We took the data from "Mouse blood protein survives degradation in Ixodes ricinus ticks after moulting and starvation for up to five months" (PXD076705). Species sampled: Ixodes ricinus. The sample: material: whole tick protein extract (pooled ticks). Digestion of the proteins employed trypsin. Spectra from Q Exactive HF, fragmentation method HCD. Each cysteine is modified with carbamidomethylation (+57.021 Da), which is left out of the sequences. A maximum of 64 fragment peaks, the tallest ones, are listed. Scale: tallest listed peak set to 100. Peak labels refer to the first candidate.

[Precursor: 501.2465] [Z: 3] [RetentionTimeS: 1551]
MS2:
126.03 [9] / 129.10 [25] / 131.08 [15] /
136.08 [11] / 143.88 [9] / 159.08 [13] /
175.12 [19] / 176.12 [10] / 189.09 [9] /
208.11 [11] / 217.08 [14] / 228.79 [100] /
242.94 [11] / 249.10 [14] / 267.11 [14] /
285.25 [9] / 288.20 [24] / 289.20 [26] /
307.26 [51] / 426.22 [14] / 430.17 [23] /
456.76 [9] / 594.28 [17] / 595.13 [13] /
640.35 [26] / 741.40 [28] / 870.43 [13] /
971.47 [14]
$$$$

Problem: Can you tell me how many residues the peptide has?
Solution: 14 residues.

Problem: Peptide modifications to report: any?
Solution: Nope.

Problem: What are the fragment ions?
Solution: 175.12 y1+, 426.22 y3+, 640.35 y5+, 741.40 y6+, 870.43 y7+, 971.47 y8+, 594.28 y10++, 159.08 b2+, 131.08 a2+

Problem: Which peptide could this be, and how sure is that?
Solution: GTGVSETETTLHNR
Confidence: almost certain

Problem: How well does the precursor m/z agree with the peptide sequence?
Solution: Referenced to the computed m/z of 501.2462, the error is +0.5 ppm.

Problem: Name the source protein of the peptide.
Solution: Putative extracellular space (V5HBQ6), residues 330 to 343 (shared; other genes: 2).

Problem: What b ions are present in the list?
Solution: b2.

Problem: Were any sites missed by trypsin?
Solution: None present.